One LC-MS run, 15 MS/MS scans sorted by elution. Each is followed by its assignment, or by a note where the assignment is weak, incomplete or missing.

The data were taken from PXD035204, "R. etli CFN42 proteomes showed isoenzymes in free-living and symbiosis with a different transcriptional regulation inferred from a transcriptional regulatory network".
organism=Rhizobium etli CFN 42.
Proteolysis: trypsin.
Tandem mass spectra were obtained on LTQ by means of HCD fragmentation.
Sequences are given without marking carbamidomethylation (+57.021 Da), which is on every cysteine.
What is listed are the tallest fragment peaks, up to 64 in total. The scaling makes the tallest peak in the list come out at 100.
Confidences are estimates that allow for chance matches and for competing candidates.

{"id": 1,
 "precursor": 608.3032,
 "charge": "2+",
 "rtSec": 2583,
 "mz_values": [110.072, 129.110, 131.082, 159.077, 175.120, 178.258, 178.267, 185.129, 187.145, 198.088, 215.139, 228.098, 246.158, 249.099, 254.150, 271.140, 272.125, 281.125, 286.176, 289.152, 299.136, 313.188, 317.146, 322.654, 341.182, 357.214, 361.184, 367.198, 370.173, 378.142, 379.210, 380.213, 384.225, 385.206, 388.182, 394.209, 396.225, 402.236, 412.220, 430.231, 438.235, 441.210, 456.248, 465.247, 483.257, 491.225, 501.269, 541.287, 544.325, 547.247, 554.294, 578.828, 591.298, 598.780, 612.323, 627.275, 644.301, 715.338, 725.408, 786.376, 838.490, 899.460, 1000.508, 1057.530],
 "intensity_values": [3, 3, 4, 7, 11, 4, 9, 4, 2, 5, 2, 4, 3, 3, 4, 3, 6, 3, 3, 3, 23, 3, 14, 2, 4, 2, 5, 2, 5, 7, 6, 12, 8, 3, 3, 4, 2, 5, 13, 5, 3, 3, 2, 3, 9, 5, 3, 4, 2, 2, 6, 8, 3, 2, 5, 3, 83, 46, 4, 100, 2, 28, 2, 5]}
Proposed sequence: ASGTIAAPGEGER
Estimated confidence: 99%
Identified fragments:
y8 786.376
y6 644.301
y7 715.338
y9 899.460
b4-H2O 299.136
b4 317.146
b5-H2O 412.220
y1 175.120
b6-H2O 483.257
b2 159.077
b7-H2O 554.294
b3-H2O 198.088
y3 361.184
a5 402.236
y11 1057.530
b5 430.231
int. IA 185.129
a2 131.082
y6-NH3 627.275
b6 501.269
int. TIA 286.176
a4 289.152
y10 1000.508
y5 547.247
int. TI-CO 187.145
int. TIAA 357.214
y6^2 322.654
int. TI 215.139

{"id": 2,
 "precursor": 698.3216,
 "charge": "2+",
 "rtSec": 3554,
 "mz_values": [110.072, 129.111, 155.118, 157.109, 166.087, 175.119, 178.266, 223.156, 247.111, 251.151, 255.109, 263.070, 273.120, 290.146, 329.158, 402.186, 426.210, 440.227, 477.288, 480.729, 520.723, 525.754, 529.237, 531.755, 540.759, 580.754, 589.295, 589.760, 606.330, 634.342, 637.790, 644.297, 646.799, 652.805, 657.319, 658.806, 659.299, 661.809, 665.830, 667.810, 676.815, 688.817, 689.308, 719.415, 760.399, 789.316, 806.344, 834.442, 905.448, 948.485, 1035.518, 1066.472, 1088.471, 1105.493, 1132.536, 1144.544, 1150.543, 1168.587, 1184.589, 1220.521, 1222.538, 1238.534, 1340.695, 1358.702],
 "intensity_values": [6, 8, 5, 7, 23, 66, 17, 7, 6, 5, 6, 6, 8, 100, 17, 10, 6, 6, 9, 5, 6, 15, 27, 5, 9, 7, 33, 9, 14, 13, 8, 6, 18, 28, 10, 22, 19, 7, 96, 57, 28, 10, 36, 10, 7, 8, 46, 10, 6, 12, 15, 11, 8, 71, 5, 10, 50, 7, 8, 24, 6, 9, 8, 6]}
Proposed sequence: RGDTNFDIADDR isolated at M+1
Estimated confidence: 80%
Identified fragments:
y2 290.146
b10 1105.493
y1 175.119
b7 806.344
precursor-NH3^2 689.308
y5 589.295
b11 1220.521
b3 329.158
y9 1066.472
precursor-H2O^2 688.817
y11 1238.534
b7-NH3 789.316
b10-NH3 1088.471
y2-NH3 273.120
y1-H2O 157.109

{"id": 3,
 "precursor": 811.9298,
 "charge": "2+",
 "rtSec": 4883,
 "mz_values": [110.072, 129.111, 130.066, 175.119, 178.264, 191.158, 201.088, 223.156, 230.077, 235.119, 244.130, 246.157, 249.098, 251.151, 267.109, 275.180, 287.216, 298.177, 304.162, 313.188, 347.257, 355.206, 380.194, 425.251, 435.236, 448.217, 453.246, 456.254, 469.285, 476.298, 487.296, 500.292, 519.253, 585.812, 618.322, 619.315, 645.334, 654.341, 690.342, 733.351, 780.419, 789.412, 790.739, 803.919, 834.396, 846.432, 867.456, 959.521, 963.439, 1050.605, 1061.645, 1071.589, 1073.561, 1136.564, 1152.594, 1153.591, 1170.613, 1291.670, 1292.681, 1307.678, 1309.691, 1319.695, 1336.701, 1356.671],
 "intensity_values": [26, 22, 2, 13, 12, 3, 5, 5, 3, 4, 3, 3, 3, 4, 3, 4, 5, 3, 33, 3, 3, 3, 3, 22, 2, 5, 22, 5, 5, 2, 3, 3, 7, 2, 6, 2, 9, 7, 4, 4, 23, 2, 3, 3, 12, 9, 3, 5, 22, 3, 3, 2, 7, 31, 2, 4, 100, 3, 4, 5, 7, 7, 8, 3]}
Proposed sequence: TTLHPNLGVATVDER
Estimated confidence: 99%
Identified fragments:
y11 1170.613
y2 304.162
imm. H 110.072
a4 425.251
b4 453.246
y1 175.119
y12-H2O^2 645.334
y8 846.432
b13 1319.695
y10 1073.561
y12^2 654.341
y9 959.521
y12 1307.678
int. LH-CO 223.156
int. HP 235.119
int. LH 251.151
y6 690.342
y11-NH3 1153.591
b3-H2O 298.177
y7 789.412
b4-H2O 435.236
y11^2 585.812
y11-H2O 1152.594

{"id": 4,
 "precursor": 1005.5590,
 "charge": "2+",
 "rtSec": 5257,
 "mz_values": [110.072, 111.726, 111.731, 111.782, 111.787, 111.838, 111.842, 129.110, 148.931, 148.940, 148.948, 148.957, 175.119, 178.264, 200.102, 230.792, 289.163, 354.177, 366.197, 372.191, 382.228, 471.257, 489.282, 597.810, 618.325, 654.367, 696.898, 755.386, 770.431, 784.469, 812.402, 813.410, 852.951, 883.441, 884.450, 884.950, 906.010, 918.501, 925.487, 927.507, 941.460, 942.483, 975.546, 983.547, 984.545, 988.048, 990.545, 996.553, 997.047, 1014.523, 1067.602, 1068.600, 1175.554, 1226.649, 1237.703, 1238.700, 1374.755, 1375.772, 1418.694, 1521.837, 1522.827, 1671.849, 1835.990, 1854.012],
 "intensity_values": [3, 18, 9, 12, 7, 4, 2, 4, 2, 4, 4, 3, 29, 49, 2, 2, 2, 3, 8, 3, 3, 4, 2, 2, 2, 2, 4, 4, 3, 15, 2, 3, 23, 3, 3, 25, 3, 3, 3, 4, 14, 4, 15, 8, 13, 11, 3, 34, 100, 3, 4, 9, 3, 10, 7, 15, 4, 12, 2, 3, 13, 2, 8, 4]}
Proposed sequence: AQTAVFHGIGSRPVVSINR isolated at M+1
Estimated confidence: 99%
Identified fragments:
precursor-NH3^2+i 997.047
precursor-NH3^2 996.553
y1 175.119
y7 784.469
y12-NH3+i 1238.700
y10-NH3+i 1068.600
y12-NH3 1237.703
y13-NH3 1374.755
b7 755.386
b5 471.257
y10-NH3 1067.602
b4-H2O 354.177
b4 372.191
b8+i 813.410
y14-NH3 1521.837
imm. H 110.072
b9 925.487
y4 489.282
b6 618.325
b8 812.402
y2 289.163
b2 200.102

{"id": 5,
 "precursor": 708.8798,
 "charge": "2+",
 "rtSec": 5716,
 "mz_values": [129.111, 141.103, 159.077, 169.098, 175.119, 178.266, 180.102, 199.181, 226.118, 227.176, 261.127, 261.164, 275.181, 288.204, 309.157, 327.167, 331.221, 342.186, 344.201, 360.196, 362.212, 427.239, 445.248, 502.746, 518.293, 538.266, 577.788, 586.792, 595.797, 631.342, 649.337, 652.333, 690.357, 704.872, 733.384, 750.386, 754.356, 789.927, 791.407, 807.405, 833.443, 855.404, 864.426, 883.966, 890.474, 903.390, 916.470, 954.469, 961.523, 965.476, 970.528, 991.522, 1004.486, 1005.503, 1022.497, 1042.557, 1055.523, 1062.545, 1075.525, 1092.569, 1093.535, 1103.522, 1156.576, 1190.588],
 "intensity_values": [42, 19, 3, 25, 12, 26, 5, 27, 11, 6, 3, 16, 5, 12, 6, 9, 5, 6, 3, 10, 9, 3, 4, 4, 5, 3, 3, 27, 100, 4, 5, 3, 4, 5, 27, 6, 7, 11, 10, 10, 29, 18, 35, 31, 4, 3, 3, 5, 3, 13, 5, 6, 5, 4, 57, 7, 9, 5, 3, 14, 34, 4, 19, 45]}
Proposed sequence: LIPAGTGGTMTQ[+0.9840]IR
Estimated confidence: 98%
Identified fragments:
y12^2 595.797
y10 1022.497
y12 1190.588
y8 864.426
y11 1093.535
y12-H2O^2 586.792
a2 199.181
int. PA 169.098
int. PA-CO 141.103
y9 965.476
y1 175.119
y2 288.204
int. PAG 226.118
y7 807.405
int. PAGT 327.167
b2 227.176
y6 750.386
y10-H2O 1004.486
y5 649.337
y4 518.293
y10-H2O^2 502.746
y13^2 652.333
y11-H2O^2 538.266
int. GT 159.077
y11-H2O 1075.525

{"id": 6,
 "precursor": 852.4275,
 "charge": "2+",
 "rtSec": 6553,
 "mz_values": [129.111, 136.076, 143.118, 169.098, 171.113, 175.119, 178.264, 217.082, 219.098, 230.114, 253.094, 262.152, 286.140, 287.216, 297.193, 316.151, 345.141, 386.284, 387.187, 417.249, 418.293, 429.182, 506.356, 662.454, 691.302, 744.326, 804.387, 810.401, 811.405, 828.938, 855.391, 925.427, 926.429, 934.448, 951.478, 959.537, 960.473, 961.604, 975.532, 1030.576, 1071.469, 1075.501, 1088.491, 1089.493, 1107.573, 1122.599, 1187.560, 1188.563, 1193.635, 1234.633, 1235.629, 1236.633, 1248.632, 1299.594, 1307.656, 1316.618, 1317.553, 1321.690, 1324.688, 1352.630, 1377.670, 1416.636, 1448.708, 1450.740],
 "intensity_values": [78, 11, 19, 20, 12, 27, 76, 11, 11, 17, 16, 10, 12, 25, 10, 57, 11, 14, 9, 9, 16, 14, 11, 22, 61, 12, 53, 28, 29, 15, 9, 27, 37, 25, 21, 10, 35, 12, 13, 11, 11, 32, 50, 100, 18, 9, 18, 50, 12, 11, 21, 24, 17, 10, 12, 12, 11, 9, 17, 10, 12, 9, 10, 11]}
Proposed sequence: PFETGRSWGGARPER isolated at M+1
Estimated confidence: 25%
Lower-ranked matches: DHEQYAGTLDALAAAR isolated at M+2 (prob. 5%)
More than one sequence is compatible with the scan.
Identified fragments (best match):
b10 1075.501
y1 175.119

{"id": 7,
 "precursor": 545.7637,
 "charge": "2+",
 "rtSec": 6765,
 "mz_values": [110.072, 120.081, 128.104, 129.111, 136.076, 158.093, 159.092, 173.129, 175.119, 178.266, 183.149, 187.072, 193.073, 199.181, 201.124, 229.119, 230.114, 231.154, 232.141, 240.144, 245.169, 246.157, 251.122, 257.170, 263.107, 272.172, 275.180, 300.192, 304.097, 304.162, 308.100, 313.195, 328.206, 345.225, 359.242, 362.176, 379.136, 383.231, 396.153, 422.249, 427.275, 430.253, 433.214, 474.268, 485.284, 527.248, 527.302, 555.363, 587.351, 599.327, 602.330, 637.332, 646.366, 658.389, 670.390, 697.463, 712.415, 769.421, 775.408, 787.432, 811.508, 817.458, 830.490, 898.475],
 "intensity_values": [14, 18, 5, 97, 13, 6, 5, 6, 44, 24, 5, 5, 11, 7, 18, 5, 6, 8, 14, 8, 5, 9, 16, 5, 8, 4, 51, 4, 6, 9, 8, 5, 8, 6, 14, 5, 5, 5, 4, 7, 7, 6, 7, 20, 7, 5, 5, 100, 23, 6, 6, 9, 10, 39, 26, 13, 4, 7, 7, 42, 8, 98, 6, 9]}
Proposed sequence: N[+0.9840]GMEALDLAR
Estimated confidence: 95%
Identified fragments:
y1 175.119
y7 787.432
y6 658.389
y5 587.351
y4 474.268
y3 359.242
y2 246.157
y7-H2O 769.421
b3 304.097
y1-NH3 158.093

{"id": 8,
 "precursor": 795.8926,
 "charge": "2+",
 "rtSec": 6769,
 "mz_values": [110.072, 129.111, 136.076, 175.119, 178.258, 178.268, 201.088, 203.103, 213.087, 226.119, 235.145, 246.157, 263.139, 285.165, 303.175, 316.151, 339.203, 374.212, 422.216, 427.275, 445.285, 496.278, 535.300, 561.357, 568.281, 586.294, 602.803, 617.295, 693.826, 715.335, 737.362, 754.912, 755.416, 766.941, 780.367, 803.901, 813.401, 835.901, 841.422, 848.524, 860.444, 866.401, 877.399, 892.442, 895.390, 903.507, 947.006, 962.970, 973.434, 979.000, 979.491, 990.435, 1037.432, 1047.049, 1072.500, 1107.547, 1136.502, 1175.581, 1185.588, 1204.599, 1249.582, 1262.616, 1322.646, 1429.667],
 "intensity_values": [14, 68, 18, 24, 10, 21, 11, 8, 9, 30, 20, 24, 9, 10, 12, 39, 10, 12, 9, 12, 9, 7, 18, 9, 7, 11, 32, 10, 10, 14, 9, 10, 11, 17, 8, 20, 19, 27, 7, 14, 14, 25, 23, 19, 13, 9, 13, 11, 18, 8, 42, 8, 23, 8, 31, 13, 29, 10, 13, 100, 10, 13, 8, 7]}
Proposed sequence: SDLAPQIQ[+0.9840]VNYDAR
Estimated confidence: 95%
Identified fragments:
y10 1204.599
y8 979.491
b3 316.151
y10^2 602.803
y7 866.401
y1 175.119
y2 246.157
imm. Y 136.076
y9 1107.547
int. PQI 339.203
y6 737.362

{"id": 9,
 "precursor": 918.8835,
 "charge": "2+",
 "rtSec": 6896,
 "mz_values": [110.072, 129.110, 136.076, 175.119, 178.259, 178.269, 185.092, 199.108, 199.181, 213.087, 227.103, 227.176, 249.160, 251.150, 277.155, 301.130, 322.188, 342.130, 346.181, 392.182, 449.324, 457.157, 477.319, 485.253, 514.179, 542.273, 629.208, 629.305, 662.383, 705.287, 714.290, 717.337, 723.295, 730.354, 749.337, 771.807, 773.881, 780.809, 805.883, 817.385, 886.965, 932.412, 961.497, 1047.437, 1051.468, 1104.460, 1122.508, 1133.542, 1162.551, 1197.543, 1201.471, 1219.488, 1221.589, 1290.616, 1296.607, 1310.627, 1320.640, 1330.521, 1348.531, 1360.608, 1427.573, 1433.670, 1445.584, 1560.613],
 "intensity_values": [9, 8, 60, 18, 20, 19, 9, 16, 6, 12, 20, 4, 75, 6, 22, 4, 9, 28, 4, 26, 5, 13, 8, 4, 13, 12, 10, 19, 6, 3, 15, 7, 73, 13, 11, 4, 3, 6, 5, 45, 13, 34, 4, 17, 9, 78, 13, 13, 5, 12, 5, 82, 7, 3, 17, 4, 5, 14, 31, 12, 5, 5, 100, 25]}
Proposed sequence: YLDPEDGDDSTSGYFR
Estimated confidence: 99%
Identified fragments:
y13 1445.584
y11 1219.488
y10 1104.460
a2 249.160
y13^2 723.295
imm. Y 136.076
y7 817.385
y8 932.412
y12 1348.531
int. DPE 342.130
b3 392.182
y14 1560.613
b2 277.155
int. PE 227.103
y5 629.305
y1 175.119
y9 1047.437
int. PE-CO 199.108
y13-H2O^2 714.290
y12-H2O 1330.521
int. PEDGD 514.179
y6 730.354
int. DPED 457.157
y4 542.273
int. DP 213.087
int. PEDGDD 629.208
y2 322.188
int. DP-CO 185.092
y14^2 780.809
y11-H2O 1201.471
y13-H2O 1427.573
y14-H2O^2 771.807
y3 485.253

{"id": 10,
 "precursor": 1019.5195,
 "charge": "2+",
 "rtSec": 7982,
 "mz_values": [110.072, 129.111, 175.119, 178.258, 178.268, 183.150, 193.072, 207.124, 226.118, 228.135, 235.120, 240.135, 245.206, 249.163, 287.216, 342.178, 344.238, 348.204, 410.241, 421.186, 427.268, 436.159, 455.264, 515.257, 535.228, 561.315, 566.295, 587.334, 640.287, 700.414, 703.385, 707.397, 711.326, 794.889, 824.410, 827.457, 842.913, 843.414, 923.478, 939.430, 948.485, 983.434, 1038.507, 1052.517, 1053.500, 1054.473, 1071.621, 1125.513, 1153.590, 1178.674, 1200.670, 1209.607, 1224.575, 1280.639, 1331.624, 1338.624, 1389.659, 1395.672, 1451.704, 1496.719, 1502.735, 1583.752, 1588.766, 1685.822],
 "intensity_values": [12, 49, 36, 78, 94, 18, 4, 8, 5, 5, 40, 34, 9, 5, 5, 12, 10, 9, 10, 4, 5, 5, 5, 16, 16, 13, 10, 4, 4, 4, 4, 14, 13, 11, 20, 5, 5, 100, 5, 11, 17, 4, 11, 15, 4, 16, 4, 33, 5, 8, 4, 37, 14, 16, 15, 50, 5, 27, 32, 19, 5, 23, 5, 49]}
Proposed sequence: IGGNLSTN[+0.9840]AGGTAVLAYGNMR
Estimated confidence: 90%
Identified fragments:
y12 1209.607
y1 175.119
y14 1395.672
y16 1583.752
y7 824.410
y15 1496.719
y13 1280.639
y6 711.326
b4 342.178
y8 923.478
b3 228.135
a5 427.268
b5 455.264
y5 640.287

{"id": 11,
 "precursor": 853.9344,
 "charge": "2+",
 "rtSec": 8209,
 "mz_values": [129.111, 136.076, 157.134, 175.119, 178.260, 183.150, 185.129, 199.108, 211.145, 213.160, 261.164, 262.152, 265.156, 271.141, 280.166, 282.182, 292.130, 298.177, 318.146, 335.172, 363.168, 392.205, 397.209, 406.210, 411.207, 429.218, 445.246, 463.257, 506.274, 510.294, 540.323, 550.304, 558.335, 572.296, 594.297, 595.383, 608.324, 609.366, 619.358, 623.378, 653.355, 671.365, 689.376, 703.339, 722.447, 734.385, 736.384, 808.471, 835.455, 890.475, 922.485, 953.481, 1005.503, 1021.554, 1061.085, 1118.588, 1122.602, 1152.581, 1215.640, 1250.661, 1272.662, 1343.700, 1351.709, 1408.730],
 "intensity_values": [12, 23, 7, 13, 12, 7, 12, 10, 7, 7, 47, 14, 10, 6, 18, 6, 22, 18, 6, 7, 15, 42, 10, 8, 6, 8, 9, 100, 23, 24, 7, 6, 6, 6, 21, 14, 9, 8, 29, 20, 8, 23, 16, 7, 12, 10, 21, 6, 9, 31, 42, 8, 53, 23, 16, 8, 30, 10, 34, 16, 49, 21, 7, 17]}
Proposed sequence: GAYAAGPLN[+0.9840]GVDLPAYR isolated at M+1
Estimated confidence: 85%
Identified fragments:
y9 1005.503
y12 1272.662
y11 1215.640
y8 890.475
y5 619.358
y4 506.274
imm. Y 136.076
b3 292.130
y13 1343.700
b4 363.168
y1 175.119
int. DLPA 397.209
y6 734.385
int. LPAY 445.246
y11^2 608.324
y10 1118.588
a4 335.172
int. LPA 282.182

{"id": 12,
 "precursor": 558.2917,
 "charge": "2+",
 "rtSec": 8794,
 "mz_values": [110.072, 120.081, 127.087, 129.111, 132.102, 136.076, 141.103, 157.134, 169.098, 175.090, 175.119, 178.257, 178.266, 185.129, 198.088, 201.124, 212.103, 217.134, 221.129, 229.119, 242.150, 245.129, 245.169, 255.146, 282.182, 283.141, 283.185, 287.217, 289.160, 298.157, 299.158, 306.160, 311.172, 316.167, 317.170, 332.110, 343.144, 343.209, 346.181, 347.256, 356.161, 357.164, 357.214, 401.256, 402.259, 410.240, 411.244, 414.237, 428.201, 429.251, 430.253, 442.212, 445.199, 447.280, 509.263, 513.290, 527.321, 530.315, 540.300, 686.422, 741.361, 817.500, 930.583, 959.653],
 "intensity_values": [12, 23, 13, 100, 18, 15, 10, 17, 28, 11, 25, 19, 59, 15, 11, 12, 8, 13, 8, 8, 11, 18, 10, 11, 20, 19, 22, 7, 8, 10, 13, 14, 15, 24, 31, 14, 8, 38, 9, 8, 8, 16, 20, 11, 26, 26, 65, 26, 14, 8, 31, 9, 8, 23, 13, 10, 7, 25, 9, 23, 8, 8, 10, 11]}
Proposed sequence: AMGTVEIGPGAL
Estimated confidence: 90%
Identified fragments:
y5 414.237
y4 357.214
y1 132.102
y2-H2O 185.129
y3-H2O 242.150
a2 175.090
b5-H2O 442.212
b4-H2O 343.144
b8-H2O 741.361
y6 527.321

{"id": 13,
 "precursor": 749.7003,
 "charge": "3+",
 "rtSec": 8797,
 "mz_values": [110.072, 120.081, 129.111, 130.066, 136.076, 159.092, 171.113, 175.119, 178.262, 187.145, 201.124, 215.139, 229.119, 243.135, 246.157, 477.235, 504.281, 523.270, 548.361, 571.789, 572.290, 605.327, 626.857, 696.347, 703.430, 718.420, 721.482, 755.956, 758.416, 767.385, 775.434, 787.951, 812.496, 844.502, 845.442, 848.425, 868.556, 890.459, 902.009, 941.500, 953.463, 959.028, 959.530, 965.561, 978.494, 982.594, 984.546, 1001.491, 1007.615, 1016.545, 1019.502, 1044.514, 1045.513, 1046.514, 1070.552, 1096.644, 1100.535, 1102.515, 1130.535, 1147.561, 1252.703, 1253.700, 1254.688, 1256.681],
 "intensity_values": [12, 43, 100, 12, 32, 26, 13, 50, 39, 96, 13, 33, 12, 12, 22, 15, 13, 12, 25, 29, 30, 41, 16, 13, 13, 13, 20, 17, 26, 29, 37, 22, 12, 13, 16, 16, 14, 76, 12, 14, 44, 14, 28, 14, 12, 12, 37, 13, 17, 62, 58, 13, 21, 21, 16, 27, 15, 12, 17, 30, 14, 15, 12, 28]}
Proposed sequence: TPAAAHFAWFQEN[+0.9840]GITSIER
Estimated confidence: 99%
Identified fragments:
y8 890.459
y9 1019.502
y1 175.119
b9 953.463
imm. F 120.081
y5 605.327
y7 775.434
y10 1147.561
b8 767.385
imm. W 159.092
y10-NH3 1130.535
b9^2 477.235
b10 1100.535
y9-H2O 1001.491
y4 504.281
b7 696.347
a2 171.113
imm. H 110.072

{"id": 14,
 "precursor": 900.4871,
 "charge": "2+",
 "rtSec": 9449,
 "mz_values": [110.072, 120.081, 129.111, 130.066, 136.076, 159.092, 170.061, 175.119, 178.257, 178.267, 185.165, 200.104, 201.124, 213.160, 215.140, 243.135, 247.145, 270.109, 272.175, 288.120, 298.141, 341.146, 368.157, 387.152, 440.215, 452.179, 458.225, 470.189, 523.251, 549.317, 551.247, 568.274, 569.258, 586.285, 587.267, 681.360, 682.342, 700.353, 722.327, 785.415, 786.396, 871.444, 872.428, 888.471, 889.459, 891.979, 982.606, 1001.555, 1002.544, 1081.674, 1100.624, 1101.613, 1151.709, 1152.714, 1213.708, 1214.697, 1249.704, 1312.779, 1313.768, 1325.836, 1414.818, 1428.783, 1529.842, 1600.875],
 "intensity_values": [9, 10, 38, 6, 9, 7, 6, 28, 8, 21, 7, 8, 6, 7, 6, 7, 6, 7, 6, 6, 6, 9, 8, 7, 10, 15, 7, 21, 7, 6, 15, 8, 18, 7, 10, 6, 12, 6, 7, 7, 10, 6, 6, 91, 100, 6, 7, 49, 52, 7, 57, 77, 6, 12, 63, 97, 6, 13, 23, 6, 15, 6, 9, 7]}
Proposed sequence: QAADTVIVIPNQ[+0.9840]NLFR
Estimated confidence: 55%
Lower-ranked matches: QAADTVIVIPN[+0.9840]QNLFR (prob. 40%)
The peaks do not settle the modification site.
Identified fragments (best match):
y7 889.459
y10 1214.697
y9 1101.613
y8 1002.544
y1 175.119
y11 1313.768
b5-NH3 470.189
b6-NH3 569.258
y12 1414.818
b7-NH3 682.342
imm. F 120.081
int. PNQ[+0.9840] 341.146
y13 1529.842
b4-H2O 368.157
b6-H2O 568.274
b2 200.104
int. VI 213.160
int. VI-CO 185.165
int. ADT-H2O 270.109
y14 1600.875
b6 586.285
b7-H2O 681.360
y7-NH3 872.428
int. TV 201.124
y4 549.317
int. ADT 288.120
precursor-NH3^2 891.979

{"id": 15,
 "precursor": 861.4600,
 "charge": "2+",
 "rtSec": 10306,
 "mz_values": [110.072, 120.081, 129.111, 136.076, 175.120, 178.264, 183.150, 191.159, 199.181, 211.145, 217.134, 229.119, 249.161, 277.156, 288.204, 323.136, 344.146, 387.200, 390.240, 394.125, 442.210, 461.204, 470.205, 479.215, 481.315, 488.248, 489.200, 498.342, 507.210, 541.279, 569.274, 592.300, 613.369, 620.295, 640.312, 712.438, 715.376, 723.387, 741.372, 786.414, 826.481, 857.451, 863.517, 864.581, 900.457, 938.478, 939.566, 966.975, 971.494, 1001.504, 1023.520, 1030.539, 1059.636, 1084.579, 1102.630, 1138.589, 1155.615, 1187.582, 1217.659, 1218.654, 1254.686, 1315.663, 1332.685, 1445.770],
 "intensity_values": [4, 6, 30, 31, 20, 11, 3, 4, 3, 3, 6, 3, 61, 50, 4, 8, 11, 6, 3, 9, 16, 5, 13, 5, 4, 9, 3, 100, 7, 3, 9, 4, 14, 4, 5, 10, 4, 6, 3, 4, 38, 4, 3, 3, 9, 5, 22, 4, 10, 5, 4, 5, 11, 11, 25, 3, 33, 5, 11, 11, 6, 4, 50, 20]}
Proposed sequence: YLLN[+0.9840]DYINVDPIIR
Estimated confidence: 98%
Identified fragments:
y4 498.342
a2 249.161
b2 277.156
y11 1332.685
y7 826.481
imm. Y 136.076
y9 1102.630
y8 939.566
y12 1445.770
y1 175.120
y5 613.369
y10+i 1218.654
int. LN[+0.9840]D 344.146
y10 1217.659
y6 712.438
int. N[+0.9840]DY 394.125
int. LN[+0.9840]DY 507.210
y12^2 723.387
y11-NH3 1315.663
y2 288.204
y4-NH3 481.315
a5 592.300
b5 620.295
int. PI-CO 183.150
b3 390.240
int. LN[+0.9840] 229.119
int. PI 211.145